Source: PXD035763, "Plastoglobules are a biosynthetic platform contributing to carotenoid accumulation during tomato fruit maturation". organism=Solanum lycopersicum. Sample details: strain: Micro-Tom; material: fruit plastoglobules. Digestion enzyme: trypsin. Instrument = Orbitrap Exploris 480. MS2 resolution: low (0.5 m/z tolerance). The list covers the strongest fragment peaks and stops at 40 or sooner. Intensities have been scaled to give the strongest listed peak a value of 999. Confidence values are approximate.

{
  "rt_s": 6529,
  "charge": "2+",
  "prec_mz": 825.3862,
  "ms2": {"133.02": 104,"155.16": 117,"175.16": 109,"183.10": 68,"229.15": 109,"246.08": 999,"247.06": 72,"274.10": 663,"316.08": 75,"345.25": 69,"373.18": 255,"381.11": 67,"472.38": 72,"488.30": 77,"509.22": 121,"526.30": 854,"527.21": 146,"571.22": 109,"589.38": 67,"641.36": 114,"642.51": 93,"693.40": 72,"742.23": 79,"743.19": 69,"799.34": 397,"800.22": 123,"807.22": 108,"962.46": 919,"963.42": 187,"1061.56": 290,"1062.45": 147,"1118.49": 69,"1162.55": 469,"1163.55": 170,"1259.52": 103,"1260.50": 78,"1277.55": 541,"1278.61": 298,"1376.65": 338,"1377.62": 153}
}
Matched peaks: y1 175.16, y4 526.30, y5 641.36, y6 742.23, y7 799.34, y8 962.46, y9 1061.56, y10 1162.55, y11 1277.55, y12 1376.65, b2 274.10, b3 373.18, b4 488.30, b5 589.38, y4-NH3 509.22, y11-H2O 1259.52, b5-H2O 571.22, a1 133.02, a2 246.08, a3 345.25, y4 isotope 527.21, y7 isotope 800.22, y8 isotope 963.42, y9 isotope 1062.45, y10 isotope 1163.55, y11 isotope 1278.61, y12 isotope 1377.62
Suggested sequence: C(cam)LVDTVYGTDFGFR [99%]
Monoisotopic mass: 1648.7555 Da
Precursor error: +1.4 ppm
Bonds covered: 10 of 13
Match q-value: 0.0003
Source protein: Plastid lipid-associated protein/fibrillin conserved domain-containing protein (LOC101266439, A0A3Q7HRQ8)
Protein positions: 125-138
Species: Solanum lycopersicum
Order taken from the database: C1-L2, F11-F13